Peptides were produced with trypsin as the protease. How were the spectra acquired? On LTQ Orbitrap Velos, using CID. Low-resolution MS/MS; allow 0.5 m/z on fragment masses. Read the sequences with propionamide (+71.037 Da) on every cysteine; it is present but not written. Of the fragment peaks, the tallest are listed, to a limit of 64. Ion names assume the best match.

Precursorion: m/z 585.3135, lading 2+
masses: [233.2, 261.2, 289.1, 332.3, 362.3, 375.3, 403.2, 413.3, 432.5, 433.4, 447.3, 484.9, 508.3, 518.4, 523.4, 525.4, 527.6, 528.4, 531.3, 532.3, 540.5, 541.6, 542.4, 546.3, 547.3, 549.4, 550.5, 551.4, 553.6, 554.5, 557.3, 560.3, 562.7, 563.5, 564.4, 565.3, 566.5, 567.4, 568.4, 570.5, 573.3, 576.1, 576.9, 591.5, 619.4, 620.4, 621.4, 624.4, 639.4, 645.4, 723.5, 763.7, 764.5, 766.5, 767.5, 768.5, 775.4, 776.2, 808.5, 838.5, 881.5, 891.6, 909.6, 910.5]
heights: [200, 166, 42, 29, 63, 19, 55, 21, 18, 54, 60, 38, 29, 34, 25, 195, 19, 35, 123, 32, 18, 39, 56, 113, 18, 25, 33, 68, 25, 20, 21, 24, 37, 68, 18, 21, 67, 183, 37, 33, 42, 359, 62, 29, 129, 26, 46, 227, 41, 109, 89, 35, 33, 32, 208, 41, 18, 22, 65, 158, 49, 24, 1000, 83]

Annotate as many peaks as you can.
362.3	y3 +TNK
525.4	y4 +Y
624.4	y5 +V
723.5	y6 +V
838.5	y7 +D
909.6	y8 +A
332.3	b3 +FIA
447.3	b4 +D
546.3	b5 +V
645.4	b6 +V
808.5	b7 +Y
508.3	y4-NH3
528.4	b5-H2O
233.2	a2
518.4	a5
881.5	a8
261.2	y2 or b2
576.1	precursor-H2O^2
547.3	b5 iso1
910.5	y8 iso1

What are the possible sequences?
FIADVVYTNK 99%

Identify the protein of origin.
Xanthine dehydrogenase subunit XdhD,molybdopterin-binding (XdhD, Q188G6), residues 350 to 359.

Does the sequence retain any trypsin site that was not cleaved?
No, none.

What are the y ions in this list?
y3, y4, y5, y6, y7 and y8.

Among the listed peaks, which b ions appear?
b3, b4, b5, b6 and b7.